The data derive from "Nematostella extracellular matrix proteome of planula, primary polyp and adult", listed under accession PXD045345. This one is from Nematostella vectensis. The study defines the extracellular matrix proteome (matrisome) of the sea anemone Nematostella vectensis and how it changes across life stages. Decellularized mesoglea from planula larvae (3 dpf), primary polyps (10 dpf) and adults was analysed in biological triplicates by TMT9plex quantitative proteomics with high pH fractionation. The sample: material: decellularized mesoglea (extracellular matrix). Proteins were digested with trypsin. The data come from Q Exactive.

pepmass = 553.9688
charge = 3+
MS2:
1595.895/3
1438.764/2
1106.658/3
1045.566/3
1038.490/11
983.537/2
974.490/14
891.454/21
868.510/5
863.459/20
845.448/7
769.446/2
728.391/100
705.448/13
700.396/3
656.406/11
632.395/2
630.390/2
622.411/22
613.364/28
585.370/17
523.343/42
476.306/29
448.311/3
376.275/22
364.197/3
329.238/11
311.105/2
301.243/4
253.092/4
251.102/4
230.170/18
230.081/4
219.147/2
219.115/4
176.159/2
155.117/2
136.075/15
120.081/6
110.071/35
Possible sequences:
1. [TMT6plex]-VFHDYM[Oxidation]VFK[TMT6plex] - almost certain, 99%
Mods: a TMT 6/10/11-plex tag on the N-terminus, oxidation on M6 and a TMT 6/10/11-plex tag on K9; Formula: C74[13C]8H120N14[15N]2O18S; Monoisotopic mass: 1658.8896 Da; Bond coverage: 8 of 8; Observed mass: 1658.885 Da
Identified fragments: 376.275: y1 | 523.343: y2 | 622.411: y3 | 769.446: y4 | 329.238: b1 | 476.306: b2 | 613.364: b3 | 728.391: b4 | 891.454: b5 | 1038.490: b6 | 705.448: y4-CH4SO | 868.510: y5-CH4SO | 983.537: y6-CH4SO | 974.490: b6-CH4SO | 301.243: a1 | 448.311: a2 | 585.370: a3 | 700.396: a4 | 863.459: a5 | 253.092: internal HD | 311.105: internal YM[Oxidation] | 110.071: immonium H | 120.081: immonium F | 136.075: immonium Y | 230.170: intact tag